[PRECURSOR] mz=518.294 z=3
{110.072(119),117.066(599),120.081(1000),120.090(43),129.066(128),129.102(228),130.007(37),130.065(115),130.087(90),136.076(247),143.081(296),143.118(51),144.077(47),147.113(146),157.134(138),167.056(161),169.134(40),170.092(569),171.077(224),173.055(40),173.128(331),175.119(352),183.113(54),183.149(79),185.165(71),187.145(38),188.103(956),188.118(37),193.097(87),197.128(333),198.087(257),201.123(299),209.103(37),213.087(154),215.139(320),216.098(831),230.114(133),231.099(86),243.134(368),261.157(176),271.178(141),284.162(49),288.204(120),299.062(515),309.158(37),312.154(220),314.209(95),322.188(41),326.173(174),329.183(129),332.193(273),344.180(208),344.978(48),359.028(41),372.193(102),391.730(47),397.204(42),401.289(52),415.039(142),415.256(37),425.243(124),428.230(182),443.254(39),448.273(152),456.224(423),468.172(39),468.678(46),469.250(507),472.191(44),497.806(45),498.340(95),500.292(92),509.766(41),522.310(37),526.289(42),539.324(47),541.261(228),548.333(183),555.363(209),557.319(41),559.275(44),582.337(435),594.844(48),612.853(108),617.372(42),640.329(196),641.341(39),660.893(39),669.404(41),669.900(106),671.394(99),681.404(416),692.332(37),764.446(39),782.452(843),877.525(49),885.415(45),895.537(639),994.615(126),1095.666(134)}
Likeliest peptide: (+57.02)-SALETVLTVLHAGGK (prob. 0.70); alternatively something else (prob. 0.30)
Annotation: 110.072 -> imm. H | 117.066 -> a_1 | 129.066 -> internal AG | 129.102 -> y_1-H2O | 130.087 -> y_1-NH3 | 147.113 -> y_1 | 173.128 -> internal TV-CO | 183.113 -> internal TV-H2O | 187.145 -> internal LT-CO | 188.103 -> a_2 | 197.128 -> internal LT-H2O | 198.087 -> b_2-H2O | 201.123 -> internal TV | 209.103 -> internal HA | 213.087 -> internal ET-H2O | 215.139 -> internal LT | 216.098 -> b_2 | 231.099 -> internal ET | 243.134 -> internal LE | 261.157 -> y_3 | 314.209 -> internal TVL | 322.188 -> internal LHA | 326.173 -> internal LET-H2O | 329.183 -> b_3 | 332.193 -> y_4 | 344.180 -> internal LET | 391.730 -> y_8^2 | 415.256 -> internal TVLT | 443.254 -> internal LETV | 448.273 -> y_9^2 | 469.250 -> y_5 | 497.806 -> y_10^2 | 539.324 -> y_11-H2O^2 | 541.261 -> b_5-H2O | 548.333 -> y_11^2 | 559.275 -> b_5 | 582.337 -> y_6 | 612.853 -> y_12^2 | 640.329 -> b_6-H2O | 669.404 -> y_13^2 | 681.404 -> y_7 | 764.446 -> y_8-H2O | 782.452 -> y_8 | 877.525 -> y_9-H2O | 895.537 -> y_9 | 994.615 -> y_10 | 1095.666 -> y_11

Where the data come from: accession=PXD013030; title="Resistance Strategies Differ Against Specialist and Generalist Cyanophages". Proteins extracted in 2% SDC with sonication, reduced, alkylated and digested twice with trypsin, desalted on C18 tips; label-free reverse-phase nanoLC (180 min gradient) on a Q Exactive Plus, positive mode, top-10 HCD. The sample: organism: Synechococcus; treatment: cyanophage infection. The proteins had been digested by trypsin. Peptides were fragmented with HCD.